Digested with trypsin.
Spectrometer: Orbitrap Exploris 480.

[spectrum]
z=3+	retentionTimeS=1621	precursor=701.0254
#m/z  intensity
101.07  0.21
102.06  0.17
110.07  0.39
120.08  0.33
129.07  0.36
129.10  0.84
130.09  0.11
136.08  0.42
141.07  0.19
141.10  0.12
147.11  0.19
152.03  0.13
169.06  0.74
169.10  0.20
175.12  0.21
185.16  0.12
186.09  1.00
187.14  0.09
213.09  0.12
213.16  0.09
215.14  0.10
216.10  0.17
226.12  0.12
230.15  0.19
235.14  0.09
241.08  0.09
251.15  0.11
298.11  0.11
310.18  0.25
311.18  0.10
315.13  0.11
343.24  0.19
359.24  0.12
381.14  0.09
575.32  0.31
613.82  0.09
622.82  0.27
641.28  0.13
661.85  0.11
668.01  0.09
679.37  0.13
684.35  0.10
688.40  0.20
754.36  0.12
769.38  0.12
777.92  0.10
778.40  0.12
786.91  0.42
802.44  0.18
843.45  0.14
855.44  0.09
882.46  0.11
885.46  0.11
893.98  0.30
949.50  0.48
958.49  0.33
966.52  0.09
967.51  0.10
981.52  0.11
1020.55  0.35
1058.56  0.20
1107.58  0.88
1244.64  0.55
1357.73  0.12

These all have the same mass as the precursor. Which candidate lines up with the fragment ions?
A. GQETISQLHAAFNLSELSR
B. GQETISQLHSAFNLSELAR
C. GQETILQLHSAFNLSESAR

GQETISQLHSAFNLSELAR, option B. Per candidate, the matched b and y ions number 12 for A, 18 for B and 9 for C.

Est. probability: 0.99
Annotated peaks: [(101.07, "immonium Q"), (102.06, "immonium E"), (110.07, "immonium H"), (120.08, "immonium F"), (169.06, "b2-NH3"), (175.12, "y1"), (186.09, "b2"), (187.14, "internal-TI-CO"), (215.14, "internal-TI"), (216.10, "internal-SQ"), (251.15, "internal-LH"), (298.11, "b3-NH3"), (315.13, "b3"), (359.24, "y3"), (575.32, "y5"), (613.82, "y11-H2O 2+"), (622.82, "y11 2+"), (679.37, "y12 2+"), (688.40, "y6"), (777.92, "y14-H2O 2+"), (778.40, "y14-NH3 2+"), (786.91, "y14 2+"), (802.44, "y7"), (843.45, "y15 2+"), (885.46, "y16-NH3 2+"), (893.98, "y16 2+"), (949.50, "y8"), (958.49, "y17 2+"), (1020.55, "y9"), (1107.58, "y10"), (1244.64, "y11"), (1357.73, "y12")]